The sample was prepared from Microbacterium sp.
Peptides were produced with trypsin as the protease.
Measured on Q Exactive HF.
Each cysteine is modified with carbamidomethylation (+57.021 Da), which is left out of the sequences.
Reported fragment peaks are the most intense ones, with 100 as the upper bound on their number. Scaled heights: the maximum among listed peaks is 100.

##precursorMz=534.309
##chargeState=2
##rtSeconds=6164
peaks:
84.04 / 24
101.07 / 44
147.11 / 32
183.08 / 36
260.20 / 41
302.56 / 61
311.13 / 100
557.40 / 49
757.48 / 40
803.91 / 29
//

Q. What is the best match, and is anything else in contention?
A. (pyro)-QAQEALAILK
Confidence in the match: 99%

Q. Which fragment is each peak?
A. 84.04 [a1], 101.07 [immonium Q], 147.11 [y1], 183.08 [b2], 260.20 [y2], 311.13 [b3], 557.40 [y5], 757.48 [y7]

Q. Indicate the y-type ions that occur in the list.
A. y1, y2, y5 and y7.